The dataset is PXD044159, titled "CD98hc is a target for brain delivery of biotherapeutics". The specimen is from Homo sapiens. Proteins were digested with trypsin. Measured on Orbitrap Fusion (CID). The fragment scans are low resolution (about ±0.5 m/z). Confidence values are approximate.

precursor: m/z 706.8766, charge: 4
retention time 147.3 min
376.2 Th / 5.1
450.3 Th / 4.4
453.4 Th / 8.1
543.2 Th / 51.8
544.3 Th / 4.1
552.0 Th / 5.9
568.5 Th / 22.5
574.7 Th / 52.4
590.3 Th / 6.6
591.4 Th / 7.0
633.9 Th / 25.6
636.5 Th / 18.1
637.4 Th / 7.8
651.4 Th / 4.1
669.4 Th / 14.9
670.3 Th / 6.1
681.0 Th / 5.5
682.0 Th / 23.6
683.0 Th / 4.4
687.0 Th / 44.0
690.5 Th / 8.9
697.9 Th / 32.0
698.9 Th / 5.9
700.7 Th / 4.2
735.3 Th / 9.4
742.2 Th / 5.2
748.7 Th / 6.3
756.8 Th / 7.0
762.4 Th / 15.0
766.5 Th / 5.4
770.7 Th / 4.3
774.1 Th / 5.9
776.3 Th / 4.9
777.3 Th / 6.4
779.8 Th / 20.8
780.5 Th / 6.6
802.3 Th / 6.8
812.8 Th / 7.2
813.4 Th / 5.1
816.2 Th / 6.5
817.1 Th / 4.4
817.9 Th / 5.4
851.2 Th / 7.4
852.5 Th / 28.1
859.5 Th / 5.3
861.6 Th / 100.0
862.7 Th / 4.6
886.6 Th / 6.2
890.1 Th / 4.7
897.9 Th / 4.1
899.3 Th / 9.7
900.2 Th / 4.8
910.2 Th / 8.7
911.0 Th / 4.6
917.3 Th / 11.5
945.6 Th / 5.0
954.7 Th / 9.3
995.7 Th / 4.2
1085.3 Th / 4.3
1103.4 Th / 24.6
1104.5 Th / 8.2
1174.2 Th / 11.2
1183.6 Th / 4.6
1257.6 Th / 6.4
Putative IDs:
1. (+229.16)-SLC(+57.02)PETWPTWAGRPQDGVAVLVR | secure, 99%
Modifications: a TMT 6/10/11-plex tag on the N-terminus and carbamidomethylation on C3 | Elemental formula: C124[13C]4H199N34[15N]O35S | Mass error: +2.8 ppm | Intensity explained: 45% | Backbone bonds with an ion: 8 of 22 | Measured neutral mass: 2823.477 Da | Stretches of unproven order: S1-C3, P4-E5, W10-A11, G12-R13, P14-R23
Labelled peaks:
376.2 Th / 5.1 <none>
450.3 Th / 4.4 <none>
453.4 Th / 8.1 <none>
543.2 Th / 51.8 <none>
544.3 Th / 4.1 <none>
552.0 Th / 5.9 <none>
568.5 Th / 22.5 <none>
574.7 Th / 52.4 <y16^3+>
590.3 Th / 6.6 <b3>
591.4 Th / 7.0 <none>
633.9 Th / 25.6 <y12^2+>
636.5 Th / 18.1 <none>
637.4 Th / 7.8 <none>
651.4 Th / 4.1 <none>
669.4 Th / 14.9 <y13^2+ or b4-18>
670.3 Th / 6.1 <none>
681.0 Th / 5.5 <none>
682.0 Th / 23.6 <none>
683.0 Th / 4.4 <none>
687.0 Th / 44.0 <none>
690.5 Th / 8.9 <none>
697.9 Th / 32.0 <none>
698.9 Th / 5.9 <none>
700.7 Th / 4.2 <none>
735.3 Th / 9.4 <none>
742.2 Th / 5.2 <none>
748.7 Th / 6.3 <none>
756.8 Th / 7.0 <none>
762.4 Th / 15.0 <y14^2+>
766.5 Th / 5.4 <none>
770.7 Th / 4.3 <none>
774.1 Th / 5.9 <none>
776.3 Th / 4.9 <none>
777.3 Th / 6.4 <none>
779.8 Th / 20.8 <b11^2+>
780.5 Th / 6.6 <none>
802.3 Th / 6.8 <none>
812.8 Th / 7.2 <y15^2+>
813.4 Th / 5.1 <none>
816.2 Th / 6.5 <b5>
817.1 Th / 4.4 <none>
817.9 Th / 5.4 <none>
851.2 Th / 7.4 <none>
852.5 Th / 28.1 <y16-18^2+>
859.5 Th / 5.3 <none>
861.6 Th / 100.0 <y16^2+>
862.7 Th / 4.6 <none>
886.6 Th / 6.2 <b13^2+>
890.1 Th / 4.7 <none>
897.9 Th / 4.1 <none>
899.3 Th / 9.7 <b6-18>
900.2 Th / 4.8 <b6-18 13C>
910.2 Th / 8.7 <none>
911.0 Th / 4.6 <none>
917.3 Th / 11.5 <b6>
945.6 Th / 5.0 <none>
954.7 Th / 9.3 <y17^2+>
995.7 Th / 4.2 <none>
1085.3 Th / 4.3 <none>
1103.4 Th / 24.6 <b7>
1104.5 Th / 8.2 <b7 13C>
1174.2 Th / 11.2 <none>
1183.6 Th / 4.6 <none>
1257.6 Th / 6.4 <none>